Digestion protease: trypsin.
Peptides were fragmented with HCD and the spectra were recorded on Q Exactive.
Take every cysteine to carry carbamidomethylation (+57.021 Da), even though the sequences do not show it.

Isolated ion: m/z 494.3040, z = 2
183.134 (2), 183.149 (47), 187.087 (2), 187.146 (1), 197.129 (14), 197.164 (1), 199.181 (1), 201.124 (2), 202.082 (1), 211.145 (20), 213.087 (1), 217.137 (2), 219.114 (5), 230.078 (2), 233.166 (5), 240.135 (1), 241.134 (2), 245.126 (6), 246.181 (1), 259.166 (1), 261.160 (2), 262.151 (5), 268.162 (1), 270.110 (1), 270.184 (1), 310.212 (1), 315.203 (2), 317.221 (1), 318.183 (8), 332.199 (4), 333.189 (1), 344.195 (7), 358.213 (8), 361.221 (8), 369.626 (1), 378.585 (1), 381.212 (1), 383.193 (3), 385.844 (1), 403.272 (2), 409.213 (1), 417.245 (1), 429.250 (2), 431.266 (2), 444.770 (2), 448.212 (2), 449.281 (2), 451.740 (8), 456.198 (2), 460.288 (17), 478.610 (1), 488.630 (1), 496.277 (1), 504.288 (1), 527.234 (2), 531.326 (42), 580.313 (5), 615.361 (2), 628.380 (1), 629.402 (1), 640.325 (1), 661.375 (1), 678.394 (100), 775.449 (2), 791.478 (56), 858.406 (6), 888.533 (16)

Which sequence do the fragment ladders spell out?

With m/z 494.3040 and charge 2+, the precursor has a neutral mass of 986.593 Da.

With water plus a proton (19.018) as the starting point, the y ladder from the C-terminus reads:
y2 262.151: +243.133 = a gap consistent with D + K, or R + S
y3 361.221: +99.070 = V
y4 460.288: +99.067 = V
y5 531.326: +71.038 = A
y6 678.394: +147.068 = F
y7 791.478: +113.084 = L/I
y8 888.533: +97.055 = P
End of the y ladder to MH+: 99.07 = V

b series, N-terminal residue first, counted from a proton (1.007):
b2 197.129: +196.122 = a gap consistent with P + V
b3 310.212: +113.083 = L/I

The steps fix VPLFAVV[gap 243.133], where a mass stands for residues that they leave open. L stands for leucine or isoleucine, which have the same mass.

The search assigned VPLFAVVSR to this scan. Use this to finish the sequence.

243.133 Da is SR, whose residues add up to 243.133.
Its calculated mass is 986.591 Da, and the precursor gives 986.593.

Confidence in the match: near certain
Assignments:
mz,ion
678.394,y6
791.478,y7
183.149,internal PL-CO
531.326,y5
211.145,internal PL
460.288,y4
888.533,y8
197.129,b2
358.213,internal PLF
361.221,y3
318.183,internal FAV
344.195,y3-NH3
245.126,y2-NH3
233.166,internal LF-CO
219.114,internal FA
262.151,y2
332.199,internal LFA
261.160,internal LF
429.250,internal PLFA
431.266,internal LFAV
444.770,y8++
310.212,b3
270.184,internal AVV